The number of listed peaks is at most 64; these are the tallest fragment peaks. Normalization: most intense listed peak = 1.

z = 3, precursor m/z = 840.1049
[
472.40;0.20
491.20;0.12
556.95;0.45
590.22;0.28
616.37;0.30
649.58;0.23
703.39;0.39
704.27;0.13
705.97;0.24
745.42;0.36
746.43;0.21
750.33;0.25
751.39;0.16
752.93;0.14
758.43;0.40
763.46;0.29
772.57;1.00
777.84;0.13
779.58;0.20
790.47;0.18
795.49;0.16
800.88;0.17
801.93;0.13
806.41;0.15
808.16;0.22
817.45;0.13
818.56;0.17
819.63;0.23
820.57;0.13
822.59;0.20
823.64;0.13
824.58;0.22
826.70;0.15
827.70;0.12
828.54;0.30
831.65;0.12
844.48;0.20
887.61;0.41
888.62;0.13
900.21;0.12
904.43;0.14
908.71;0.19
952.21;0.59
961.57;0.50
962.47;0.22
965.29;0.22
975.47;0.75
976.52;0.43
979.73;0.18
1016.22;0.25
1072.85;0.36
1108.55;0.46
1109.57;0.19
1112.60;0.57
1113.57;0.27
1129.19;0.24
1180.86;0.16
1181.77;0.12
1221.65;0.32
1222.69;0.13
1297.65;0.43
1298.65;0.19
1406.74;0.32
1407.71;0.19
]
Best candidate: [+229.1629]-C[+57.0215]TVIGGSGFLGQHMVEQLLSR
Estimated confidence: high, 99%
PTMs: a TMT 6/10/11-plex tag on the N-terminus and carbamidomethylation on C1
Elemental formula: C106[13C]4H181N30[15N]O32S2
Intensity explained: 73%
Bonds covered: 16 of 20
Protein match: Sterol-4-alpha-carboxylate 3-dehydrogenase, decarboxylating (Nsdhl, Q5PPL3)
Organism: Rattus norvegicus
Observed mass: 2517.293 Da
Fragment matches: 491.20 = b2; 556.95 = y9^2; 590.22 = b3; 616.37 = y5; 649.58 = y11^2; 703.39 = b4; 704.27 = b4+i; 705.97 = y12^2; 745.42 = y6; 746.43 = y6+i; 763.46 = b13-H2O^2; 772.57 = b13^2; 779.58 = y13^2; 808.16 = y14^2; 817.45 = b6; 844.48 = y7; 887.61 = b15^2; 904.43 = b7; 908.71 = y17^2; 952.21 = b16^2; 961.57 = b8; 962.47 = b8+i; 965.29 = y18^2; 975.47 = y8; 976.52 = y8+i; 1016.22 = b17^2; 1072.85 = b18^2; 1108.55 = b9; 1109.57 = b9+i; 1112.60 = y9; 1113.57 = y9+i; 1129.19 = b19^2; 1221.65 = b10; 1222.69 = b10+i; 1297.65 = y11; 1298.65 = y11+i; 1406.74 = b12; 1407.71 = b12+i

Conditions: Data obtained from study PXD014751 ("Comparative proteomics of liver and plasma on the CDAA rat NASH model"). The sample was prepared from Rattus norvegicus. Experimental condition: strain: Han Wistar (RjHan:WI); time: 12 weeks on diet; diet: CDAA and CSAA animals mixed in one TMT plex. The protease used was trypsin. Instrument used: Orbitrap Fusion Lumos. Fragmentation used: CID. Fragment m/z values are accurate only to about 0.5.